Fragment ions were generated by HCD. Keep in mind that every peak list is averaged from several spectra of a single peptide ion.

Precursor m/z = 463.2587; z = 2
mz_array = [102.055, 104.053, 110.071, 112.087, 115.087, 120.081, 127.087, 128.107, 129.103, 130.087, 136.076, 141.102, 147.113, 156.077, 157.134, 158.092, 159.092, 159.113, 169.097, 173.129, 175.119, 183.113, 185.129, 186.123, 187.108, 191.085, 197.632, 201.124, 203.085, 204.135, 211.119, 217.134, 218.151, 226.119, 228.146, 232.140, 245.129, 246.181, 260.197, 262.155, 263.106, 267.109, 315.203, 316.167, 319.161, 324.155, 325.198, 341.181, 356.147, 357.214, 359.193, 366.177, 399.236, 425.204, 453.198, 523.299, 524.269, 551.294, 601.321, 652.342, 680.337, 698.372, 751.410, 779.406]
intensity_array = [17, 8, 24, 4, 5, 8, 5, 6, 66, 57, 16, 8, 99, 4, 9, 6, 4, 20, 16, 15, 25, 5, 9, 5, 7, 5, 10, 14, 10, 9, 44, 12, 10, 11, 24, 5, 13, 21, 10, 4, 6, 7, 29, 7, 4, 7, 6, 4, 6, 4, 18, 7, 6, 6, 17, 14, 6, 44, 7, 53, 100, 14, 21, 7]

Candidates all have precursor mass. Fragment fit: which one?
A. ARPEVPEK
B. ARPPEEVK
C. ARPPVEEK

It is B, ARPPEEVK. Ion matches (b and y): 6 for A, 9 for B and 6 for C.

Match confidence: 0.99
Marked peaks: 147.113 y1 | 246.181 y2 | 601.321 y5 | 698.372 y6 | 228.146 b2 | 325.198 b3 | 551.294 b5 | 680.337 b6 | 779.406 b7 | 129.103 y1-H2O | 130.087 y1-NH3 | 357.214 y3-H2O | 211.119 b2-NH3 | 523.299 a5 | 652.342 a6 | 751.410 a7 | 324.155 PPE internal | 356.147 PEE internal | 453.198 PPEE internal | 102.055 immonium E | 112.087 immonium R-NH3